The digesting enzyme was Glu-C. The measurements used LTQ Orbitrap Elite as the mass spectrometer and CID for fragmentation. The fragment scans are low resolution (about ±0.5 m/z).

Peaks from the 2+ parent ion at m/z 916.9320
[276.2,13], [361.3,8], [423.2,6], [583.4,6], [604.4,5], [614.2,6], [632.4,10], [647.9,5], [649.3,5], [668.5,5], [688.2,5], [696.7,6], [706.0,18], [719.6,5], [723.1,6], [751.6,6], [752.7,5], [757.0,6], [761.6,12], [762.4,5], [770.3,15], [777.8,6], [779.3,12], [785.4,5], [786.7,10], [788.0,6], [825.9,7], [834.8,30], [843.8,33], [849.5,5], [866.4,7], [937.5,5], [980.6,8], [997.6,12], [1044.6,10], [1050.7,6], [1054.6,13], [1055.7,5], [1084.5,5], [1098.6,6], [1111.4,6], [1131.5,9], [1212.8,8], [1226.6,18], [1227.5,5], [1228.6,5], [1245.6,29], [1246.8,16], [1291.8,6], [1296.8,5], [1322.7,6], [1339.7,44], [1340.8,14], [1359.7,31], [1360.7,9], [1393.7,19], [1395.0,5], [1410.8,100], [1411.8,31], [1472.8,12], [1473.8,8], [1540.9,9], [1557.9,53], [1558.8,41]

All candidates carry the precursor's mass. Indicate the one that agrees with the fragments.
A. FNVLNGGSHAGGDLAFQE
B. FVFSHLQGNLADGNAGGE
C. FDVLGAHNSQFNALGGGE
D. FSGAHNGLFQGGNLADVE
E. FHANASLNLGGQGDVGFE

A: FNVLNGGSHAGGDLAFQE.

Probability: 99%
Peak identities: 276.2 = y(2); 361.3 = b(3); 423.2 = y(3); 706.0 = b(15)++; 761.6 = a(8); 779.3 = y(7); 786.7 = y(16)++; 843.8 = y(17)++ or b(17)++; 980.6 = b(10)-NH3; 997.6 = b(10); 1044.6 = y(10); 1054.6 = b(11); 1055.7 = b(11) iso1; 1131.5 = y(11); 1226.6 = b(13); 1245.6 = y(13); 1322.7 = b(14)-NH3; 1339.7 = b(14); 1340.8 = b(14) iso1; 1359.7 = y(14); 1360.7 = y(14) iso1; 1393.7 = b(15)-NH3; 1410.8 = b(15); 1411.8 = b(15) iso1; 1472.8 = y(15); 1473.8 = y(15) iso1; 1540.9 = b(16)-NH3; 1557.9 = b(16); 1558.8 = b(16) iso1